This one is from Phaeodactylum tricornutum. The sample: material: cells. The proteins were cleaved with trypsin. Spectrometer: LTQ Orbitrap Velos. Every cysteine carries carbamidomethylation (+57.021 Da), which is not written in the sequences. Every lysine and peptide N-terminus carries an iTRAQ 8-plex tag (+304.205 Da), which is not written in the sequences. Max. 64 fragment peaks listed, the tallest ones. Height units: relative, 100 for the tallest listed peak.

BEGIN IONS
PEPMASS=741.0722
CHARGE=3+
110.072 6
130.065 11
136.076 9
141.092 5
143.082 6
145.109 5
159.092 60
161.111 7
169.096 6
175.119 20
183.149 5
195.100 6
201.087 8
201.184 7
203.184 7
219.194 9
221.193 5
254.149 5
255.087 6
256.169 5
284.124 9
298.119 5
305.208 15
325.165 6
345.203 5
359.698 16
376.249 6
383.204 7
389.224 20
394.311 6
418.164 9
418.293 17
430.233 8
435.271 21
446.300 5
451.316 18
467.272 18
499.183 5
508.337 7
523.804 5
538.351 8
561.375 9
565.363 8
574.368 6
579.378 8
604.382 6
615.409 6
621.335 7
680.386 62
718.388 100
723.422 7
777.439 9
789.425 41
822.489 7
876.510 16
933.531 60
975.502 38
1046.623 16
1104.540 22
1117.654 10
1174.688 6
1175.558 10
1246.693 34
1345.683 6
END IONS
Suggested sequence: IFDPVGLAQ[Deamidated]WAPADFLR
Conf.: 99%
Other possibilities: nothing close
Modified residues: deamidation on Q9
Formula: C99[13C]7H157N24[15N]O27
Theoretical neutral mass: 2220.1886 Da
Precursor error: +2.8 ppm
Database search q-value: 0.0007
Protein's organism: Phaeodactylum tricornutum
Neutral mass: 2220.195 Da
Residues the ladder does not order: A13-D14, F15-L16
Fragment ions:
- 175.119: y1+
- 435.271: y3+
- 621.335: y5+
- 718.388: y6+
- 359.698: y6++
- 789.425: y7+
- 975.502: y8+
- 1104.540: y9+
- 1345.683: y12+
- 418.293: b1+
- 565.363: b2+
- 680.386: b3+
- 777.439: b4+
- 876.510: b5+
- 933.531: b6+
- 1046.623: b7+
- 1117.654: b8+
- 1246.693: b9+
- 169.096: internal AP
- 201.087: internal AQ[Deamidated]
- 254.149: internal PVG
- 284.124: internal PAD
- 159.092: imm W